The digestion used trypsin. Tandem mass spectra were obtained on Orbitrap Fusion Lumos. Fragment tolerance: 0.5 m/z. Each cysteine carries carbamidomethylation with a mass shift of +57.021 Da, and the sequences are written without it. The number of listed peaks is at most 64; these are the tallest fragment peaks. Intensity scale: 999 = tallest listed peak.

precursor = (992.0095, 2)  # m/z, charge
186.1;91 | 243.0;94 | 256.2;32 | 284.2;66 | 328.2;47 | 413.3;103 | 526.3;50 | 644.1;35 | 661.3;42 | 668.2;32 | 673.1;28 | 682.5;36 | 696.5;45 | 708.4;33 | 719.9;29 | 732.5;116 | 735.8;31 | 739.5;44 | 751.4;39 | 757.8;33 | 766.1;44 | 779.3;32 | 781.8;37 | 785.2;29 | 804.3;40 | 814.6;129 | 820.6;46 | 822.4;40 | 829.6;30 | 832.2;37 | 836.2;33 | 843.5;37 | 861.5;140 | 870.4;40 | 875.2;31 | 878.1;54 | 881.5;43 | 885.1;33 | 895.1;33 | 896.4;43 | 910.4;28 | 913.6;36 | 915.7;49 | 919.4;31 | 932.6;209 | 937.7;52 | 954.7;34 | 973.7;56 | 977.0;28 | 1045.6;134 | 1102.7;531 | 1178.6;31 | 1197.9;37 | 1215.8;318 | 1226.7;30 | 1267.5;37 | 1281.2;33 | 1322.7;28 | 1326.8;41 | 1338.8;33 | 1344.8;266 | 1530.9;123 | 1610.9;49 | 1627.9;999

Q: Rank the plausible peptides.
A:
1. NAGLPWELGLAEANQMLR (prob. 99%)

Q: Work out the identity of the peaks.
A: 661.3 -> y5; 732.5 -> y6 +A; 861.5 -> y7 +E; 932.6 -> y8 +A; 1045.6 -> y9 +L; 1102.7 -> y10 +G; 1215.8 -> y11 +L; 1344.8 -> y12 +E; 673.1 -> y12++; 1530.9 -> y13 +W; 766.1 -> y13++; 1627.9 -> y14 +P; 814.6 -> y14++; 186.1 -> b2 +NA; 243.0 -> b3 +G; 881.5 -> b8; 1322.7 -> b13; 843.5 -> y7-H2O; 1197.9 -> y11-H2O; 1326.8 -> y12-H2O; 1610.9 -> y14-NH3; 751.4 -> b7-NH3; 328.2 -> a4

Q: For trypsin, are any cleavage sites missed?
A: It has none.

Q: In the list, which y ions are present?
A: y5, y6, y7, y8, y9, y10, y11, y12, y13 and y14.